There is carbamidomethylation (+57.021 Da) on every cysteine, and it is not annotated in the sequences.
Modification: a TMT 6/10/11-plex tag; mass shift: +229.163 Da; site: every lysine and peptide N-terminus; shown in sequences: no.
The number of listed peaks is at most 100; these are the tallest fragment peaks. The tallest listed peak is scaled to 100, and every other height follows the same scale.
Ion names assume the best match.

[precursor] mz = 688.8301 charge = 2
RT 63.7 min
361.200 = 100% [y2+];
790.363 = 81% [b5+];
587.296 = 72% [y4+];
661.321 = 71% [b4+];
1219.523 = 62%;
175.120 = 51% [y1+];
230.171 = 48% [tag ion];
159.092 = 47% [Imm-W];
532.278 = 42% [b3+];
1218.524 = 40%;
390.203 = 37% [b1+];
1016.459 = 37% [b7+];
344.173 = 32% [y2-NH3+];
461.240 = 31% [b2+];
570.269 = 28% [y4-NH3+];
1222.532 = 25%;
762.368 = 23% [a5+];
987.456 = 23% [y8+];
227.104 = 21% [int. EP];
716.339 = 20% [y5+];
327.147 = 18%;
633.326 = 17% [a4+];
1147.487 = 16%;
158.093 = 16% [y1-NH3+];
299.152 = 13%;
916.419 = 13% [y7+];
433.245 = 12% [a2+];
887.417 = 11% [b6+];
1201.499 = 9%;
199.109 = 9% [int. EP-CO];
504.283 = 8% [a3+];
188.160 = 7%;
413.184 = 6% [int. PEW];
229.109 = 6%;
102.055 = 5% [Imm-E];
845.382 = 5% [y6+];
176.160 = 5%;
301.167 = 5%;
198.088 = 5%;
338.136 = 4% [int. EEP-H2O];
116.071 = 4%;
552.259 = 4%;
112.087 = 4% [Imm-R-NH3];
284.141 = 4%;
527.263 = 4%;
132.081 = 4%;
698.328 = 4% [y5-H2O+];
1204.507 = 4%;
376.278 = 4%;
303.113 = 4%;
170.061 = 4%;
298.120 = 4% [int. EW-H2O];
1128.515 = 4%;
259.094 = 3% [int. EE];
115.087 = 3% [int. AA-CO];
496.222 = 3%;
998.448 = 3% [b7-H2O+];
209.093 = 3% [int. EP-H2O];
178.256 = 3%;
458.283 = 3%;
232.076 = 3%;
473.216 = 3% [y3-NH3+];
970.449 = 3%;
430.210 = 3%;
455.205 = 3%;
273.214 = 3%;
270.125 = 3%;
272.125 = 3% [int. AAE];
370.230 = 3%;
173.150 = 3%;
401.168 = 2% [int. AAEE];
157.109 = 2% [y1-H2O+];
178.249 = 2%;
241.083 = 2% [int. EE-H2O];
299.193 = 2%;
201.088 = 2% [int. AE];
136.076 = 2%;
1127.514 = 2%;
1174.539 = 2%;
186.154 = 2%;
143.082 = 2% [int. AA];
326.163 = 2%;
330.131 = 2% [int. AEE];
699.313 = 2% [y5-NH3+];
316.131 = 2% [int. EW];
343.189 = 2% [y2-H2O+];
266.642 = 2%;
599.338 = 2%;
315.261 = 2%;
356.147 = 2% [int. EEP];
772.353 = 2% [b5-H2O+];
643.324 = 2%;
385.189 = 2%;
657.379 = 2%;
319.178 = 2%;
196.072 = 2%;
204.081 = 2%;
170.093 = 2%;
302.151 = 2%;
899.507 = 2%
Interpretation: CAAEEPEWR [99%]
Elemental formula: C56[13C]4H90N15[15N]O19S
Precursor error: +4.6 ppm
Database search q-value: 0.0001
Order not fixed by the main ion series: none

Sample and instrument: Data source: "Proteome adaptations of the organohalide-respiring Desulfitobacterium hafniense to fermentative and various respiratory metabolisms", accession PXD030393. The sample was taken from Desulfitobacterium hafniense DCB-2. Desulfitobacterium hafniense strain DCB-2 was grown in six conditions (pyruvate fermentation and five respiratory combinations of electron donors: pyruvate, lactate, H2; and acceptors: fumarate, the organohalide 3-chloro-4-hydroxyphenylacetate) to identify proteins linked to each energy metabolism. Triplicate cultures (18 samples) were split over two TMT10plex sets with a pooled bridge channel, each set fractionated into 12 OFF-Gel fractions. The sample: strain: DCB-2; material: cells; extract: OFF-Gel peptide fraction; fraction: 01. The digest was prepared with trypsin. MS2 spectra: HCD, acquired on Orbitrap Fusion Lumos.